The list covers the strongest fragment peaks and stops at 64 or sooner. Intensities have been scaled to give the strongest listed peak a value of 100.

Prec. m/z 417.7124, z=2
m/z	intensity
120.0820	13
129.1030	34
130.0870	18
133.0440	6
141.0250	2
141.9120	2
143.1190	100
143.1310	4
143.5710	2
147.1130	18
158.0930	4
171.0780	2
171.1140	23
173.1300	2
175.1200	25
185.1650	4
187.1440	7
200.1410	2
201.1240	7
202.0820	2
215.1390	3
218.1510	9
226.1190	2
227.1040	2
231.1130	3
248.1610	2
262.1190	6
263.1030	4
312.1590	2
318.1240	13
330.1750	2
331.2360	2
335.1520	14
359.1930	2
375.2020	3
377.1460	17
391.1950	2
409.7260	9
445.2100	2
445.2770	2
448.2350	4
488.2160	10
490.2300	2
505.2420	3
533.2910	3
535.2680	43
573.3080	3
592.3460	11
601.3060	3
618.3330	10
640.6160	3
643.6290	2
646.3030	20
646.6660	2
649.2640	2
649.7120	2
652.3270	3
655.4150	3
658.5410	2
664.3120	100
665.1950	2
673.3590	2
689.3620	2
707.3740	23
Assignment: AVESLC[Carbamidomethyl]R (confidence 0.99)
PTMs: carbamidomethylation on C6
Molecular formula: C33H59N11O12S
Precursor error: +4.4 ppm
Precursor neutral mass: 833.410 Da
Fragment assignments: 175.1200 [y1], 335.1520 [y2], 448.2350 [y3], 535.2680 [y4], 664.3120 [y5], 171.1140 [b2], 158.0930 [y1-NH3], 318.1240 [y2-NH3], 646.3030 [y5-H2O], 143.1190 [a2], 173.1300 [internal-SL-CO], 201.1240 [internal-SL], 133.0440 [immonium C(cam)]

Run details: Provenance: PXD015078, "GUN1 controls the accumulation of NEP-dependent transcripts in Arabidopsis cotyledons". Source species: Arabidopsis thaliana. Experimental condition: strain: Col-0; genotype: wild type; material: seedlings (cotyledons); treatment: lincomycin; time: 6 days after sowing; extract: soluble protein fraction. enzyme=trypsin. Spectra from Q Exactive.